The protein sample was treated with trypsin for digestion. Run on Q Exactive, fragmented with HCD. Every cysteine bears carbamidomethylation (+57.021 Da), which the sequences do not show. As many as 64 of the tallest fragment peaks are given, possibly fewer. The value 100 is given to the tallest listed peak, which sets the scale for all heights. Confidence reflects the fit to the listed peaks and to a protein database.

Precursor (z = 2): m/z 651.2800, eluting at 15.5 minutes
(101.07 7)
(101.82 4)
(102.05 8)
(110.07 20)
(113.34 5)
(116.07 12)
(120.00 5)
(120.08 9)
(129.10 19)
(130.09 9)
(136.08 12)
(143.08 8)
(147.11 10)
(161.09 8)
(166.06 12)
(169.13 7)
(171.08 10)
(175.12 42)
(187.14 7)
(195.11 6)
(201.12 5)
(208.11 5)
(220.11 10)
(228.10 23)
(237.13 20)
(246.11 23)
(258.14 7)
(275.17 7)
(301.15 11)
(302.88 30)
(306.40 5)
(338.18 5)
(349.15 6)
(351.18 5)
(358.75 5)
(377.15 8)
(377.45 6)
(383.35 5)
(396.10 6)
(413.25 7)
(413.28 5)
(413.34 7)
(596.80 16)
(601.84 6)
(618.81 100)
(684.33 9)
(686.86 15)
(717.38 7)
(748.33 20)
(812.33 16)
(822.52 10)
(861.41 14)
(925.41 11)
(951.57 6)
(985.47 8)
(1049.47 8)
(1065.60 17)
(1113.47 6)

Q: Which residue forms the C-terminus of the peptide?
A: Arginine, symbol R.

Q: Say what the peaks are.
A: y1 175.12 | y6 812.33 | y7 925.41 | y9 1113.47 | b3 246.11 | b4 377.15 | y6-CH4SO 748.33 | y7-CH4SO 861.41 | y9-CH4SO 1049.47 | b2-H2O 171.08 | b3-H2O 228.10 | a2 161.09 | a4 349.15 | immonium E 102.05

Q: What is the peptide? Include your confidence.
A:
1. STGMIEM[Oxidation]VM[Oxidation]DR, confident, 99%